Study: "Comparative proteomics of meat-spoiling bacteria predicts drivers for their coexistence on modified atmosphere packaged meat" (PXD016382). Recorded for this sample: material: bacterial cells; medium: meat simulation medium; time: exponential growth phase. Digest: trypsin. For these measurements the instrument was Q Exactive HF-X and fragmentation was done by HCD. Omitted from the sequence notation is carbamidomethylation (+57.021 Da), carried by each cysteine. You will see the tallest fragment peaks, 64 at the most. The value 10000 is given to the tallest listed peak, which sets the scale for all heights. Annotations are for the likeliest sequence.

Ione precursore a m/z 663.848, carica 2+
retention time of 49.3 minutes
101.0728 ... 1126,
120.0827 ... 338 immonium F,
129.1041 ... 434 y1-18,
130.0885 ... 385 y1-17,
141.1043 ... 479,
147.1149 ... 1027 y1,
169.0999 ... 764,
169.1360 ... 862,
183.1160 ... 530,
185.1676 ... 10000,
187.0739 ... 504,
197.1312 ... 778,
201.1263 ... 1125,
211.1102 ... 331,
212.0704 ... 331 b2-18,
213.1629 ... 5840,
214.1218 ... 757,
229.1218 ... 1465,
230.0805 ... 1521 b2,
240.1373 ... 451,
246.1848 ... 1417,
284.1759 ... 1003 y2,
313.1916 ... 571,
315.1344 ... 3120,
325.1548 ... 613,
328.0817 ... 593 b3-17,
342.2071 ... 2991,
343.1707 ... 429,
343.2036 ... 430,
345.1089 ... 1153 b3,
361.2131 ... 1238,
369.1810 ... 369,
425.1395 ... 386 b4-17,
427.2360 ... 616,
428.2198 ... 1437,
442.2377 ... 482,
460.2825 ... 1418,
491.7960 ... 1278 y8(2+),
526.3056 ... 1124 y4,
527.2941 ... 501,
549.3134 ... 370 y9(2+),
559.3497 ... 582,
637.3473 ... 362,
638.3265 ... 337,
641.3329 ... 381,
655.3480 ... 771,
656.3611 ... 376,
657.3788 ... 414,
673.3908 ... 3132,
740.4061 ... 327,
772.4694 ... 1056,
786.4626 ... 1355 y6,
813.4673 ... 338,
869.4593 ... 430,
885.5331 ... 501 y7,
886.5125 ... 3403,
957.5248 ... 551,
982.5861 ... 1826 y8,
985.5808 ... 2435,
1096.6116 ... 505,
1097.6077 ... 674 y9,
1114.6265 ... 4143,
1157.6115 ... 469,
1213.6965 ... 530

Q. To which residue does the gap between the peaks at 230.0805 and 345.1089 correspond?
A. Observed difference: 115.0284. Matching residue: aspartate (D). Residue mass: 115.0269.

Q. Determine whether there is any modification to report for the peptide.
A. Nope.

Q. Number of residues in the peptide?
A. 11 residues in total.

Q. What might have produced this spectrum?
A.
- DNDPVLFLEHK | 99%
Another precursor seems to contribute: IVEVNVNVVDVK [z=2] - b2 213.1629, y2 246.1848, b3 342.2071, y3 361.2131, y4 460.2825, y5 559.3497, y7 772.4694, y8 886.5125, y9 985.5808, y10 1114.6265, y11 1213.6965